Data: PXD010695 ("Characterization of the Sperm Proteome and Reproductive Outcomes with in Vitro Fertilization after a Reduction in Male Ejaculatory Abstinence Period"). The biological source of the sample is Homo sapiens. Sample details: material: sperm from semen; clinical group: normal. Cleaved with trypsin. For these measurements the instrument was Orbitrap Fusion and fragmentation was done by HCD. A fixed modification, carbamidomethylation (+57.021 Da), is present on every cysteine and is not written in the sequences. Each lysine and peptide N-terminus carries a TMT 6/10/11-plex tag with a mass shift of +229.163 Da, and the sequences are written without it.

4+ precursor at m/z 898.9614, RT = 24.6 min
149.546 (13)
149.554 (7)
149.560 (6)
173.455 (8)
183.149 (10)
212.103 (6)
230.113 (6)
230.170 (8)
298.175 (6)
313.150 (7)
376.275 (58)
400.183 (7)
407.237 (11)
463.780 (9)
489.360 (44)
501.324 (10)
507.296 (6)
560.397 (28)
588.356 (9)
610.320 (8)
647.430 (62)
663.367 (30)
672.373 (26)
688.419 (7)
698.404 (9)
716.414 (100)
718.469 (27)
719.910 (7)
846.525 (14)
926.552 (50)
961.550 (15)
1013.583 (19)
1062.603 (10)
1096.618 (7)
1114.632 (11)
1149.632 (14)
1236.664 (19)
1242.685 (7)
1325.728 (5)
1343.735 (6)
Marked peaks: y1 +K (376.275), y2 +I (489.360), y3 +A (560.397), y4 +S (647.430), y5 +A (718.469), y6 +Q (846.525), y7 +D (961.550), y8 +T (1062.603), y9 +S (1149.632), y10 +S (1236.664), b3 +TVA (501.324), b4 +S (588.356), b5 +Q (716.414), b7 +PI (926.552), b8 +S (1013.583), b9 +T (1114.632), b10 +Q (1242.685), b11 +T (1343.735), y10-NH3^2 (610.320), b5-H2O (698.404), b9-H2O (1096.618), b11-H2O (1325.728), a5 (688.419), int TQ-H2O (212.103), int TQ (230.113), int PIS (298.175), int SQP (313.150), tag ion (230.170)
Proposed sequence: TVASQPISTQTLVEGENDEQSSTDQASAIK
Confidence: confident, 99%
Formula: C144[13C]8H252N38[15N]2O59 | Precursor mass error: +0.2 ppm | Backbone bonds with an ion: 18 of 29 | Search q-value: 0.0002 | Order taken from the database: T1-A3, P6-I7, L12-Q20